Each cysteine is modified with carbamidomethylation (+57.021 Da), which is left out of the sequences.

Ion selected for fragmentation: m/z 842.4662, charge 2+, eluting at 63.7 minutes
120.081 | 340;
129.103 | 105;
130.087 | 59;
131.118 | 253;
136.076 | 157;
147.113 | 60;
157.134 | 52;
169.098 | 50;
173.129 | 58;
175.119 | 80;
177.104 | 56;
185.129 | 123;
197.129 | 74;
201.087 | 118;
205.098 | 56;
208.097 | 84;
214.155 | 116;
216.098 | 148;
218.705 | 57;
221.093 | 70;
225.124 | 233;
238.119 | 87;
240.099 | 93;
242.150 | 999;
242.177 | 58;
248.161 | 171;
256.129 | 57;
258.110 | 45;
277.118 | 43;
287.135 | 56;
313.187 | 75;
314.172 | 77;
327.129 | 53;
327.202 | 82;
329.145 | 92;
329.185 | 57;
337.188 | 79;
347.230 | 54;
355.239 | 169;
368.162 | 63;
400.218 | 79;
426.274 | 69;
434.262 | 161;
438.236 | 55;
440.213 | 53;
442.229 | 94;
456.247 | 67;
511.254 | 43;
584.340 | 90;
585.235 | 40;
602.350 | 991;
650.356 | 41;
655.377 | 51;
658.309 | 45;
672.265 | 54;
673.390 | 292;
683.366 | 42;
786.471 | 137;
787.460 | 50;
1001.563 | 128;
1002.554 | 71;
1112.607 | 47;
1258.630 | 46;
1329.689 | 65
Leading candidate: IQIAEQSQLAPASVTK (near certain, 99%)
PTMs: none
Elemental formula: C73H126N20O25
Theoretical neutral mass: 1682.9203 Da
Intensity explained: 70%
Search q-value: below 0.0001
Source protein: N-acetylglucosamine regulatory protein (nagC, B4ESI8)
Protein positions: 39-54
Organism: Proteus mirabilis
Measured neutral mass: 1682.918 Da
Assigned peaks: 129.103 [y1-H2O+], 130.087 [y1-NH3+], 147.113 [y1+], 157.134 [int. IA-CO], 169.098 [int. AP], 185.129 [int. IA], 201.087 [int. AE], 214.155 [a2+], 216.098 [int. QS], 225.124 [b2-NH3+], 238.119 [int. PAS-H2O], 240.099 [int. EQ-H2O], 242.150 [b2+], 248.161 [y2+], 256.129 [int. PAS], 258.110 [int. EQ], 313.187 [int. QIA], 314.172 [int. IAE], 329.145 [int. AEQ], 347.230 [y3+], 355.239 [b3+], 400.218 [int. SQLA], 426.274 [b4+], 434.262 [y4+], 442.229 [int. QIAE], 456.247 [int. PASVT], 584.340 [y6-H2O+], 602.350 [y6+], 655.377 [y7-H2O+], 673.390 [y7+], 683.366 [b6+], 786.471 [y8+], 1001.563 [y10+], 1112.607 [y11-NH3+], 1329.689 [y13+]

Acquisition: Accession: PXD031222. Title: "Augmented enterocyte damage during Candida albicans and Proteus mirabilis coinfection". Species in the dataset: Candida albicans and Proteus mirabilis HI4320. Recorded for this sample: strain: HI4320; medium: KBM cell culture medium; treatment: none (unconditioned medium); time: 5 h. The enzyme used for digestion was trypsin. The peptides were measured on Q Exactive HF.